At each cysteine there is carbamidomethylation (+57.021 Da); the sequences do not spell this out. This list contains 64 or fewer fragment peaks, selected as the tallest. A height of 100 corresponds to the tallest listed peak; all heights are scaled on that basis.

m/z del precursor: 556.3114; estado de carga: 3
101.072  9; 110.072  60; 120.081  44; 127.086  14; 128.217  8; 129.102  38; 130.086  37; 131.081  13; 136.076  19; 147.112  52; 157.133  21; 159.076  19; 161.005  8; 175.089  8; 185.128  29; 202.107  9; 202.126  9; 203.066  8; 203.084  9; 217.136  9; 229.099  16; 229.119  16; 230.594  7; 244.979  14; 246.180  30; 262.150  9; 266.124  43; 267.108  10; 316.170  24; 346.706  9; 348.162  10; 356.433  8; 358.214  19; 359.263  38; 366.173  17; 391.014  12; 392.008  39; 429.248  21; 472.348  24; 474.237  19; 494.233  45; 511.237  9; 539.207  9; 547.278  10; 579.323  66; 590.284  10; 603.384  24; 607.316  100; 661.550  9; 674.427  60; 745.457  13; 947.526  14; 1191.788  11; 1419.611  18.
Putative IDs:
- VEHQLIDSAAMILVK | 99%
Formula: C74H127N19O22S; Theoretical neutral mass: 1665.9124 Da; Error: -0.0 ppm; Intensity explained: 67%; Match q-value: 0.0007; Precursor neutral mass: 1665.912 Da; Residues the ladder does not order: V1-E2, D7-S8
Peak annotations: 607.316 -> b5; 579.323 -> a5; 110.072 -> imm H; 674.427 -> y6; 147.112 -> y1; 494.233 -> b4; 266.124 -> HQ internal; 129.102 -> y1-H2O; 359.263 -> y3; 130.086 -> y1-NH3; 246.180 -> y2; 603.384 -> y5; 472.348 -> y4; 429.248 -> AMIL internal; 159.076 -> SA internal; 358.214 -> MIL internal; 366.173 -> b3; 229.119 -> b2; 947.526 -> y9; 131.081 -> SA-CO internal; 745.457 -> y7; 267.108 -> EH internal; 348.162 -> b3-H2O; 590.284 -> b5-NH3; 203.084 -> AM internal; 101.072 -> imm Q; 203.066 -> DS internal; 175.089 -> AM-CO internal

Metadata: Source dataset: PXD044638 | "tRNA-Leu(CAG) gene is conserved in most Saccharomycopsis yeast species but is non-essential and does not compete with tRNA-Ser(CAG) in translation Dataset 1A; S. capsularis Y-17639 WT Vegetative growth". Species sampled: Saccharomycopsis capsularis. Experimental condition: strain: NRRL Y-17639; genotype: wild type; material: cells; medium: YPD agar; time: vegetative growth, 3 days. Proteins were proteolysed with trypsin. Measured on Q Exactive. The software merged each recognised isotope cluster into one peak at charge 1.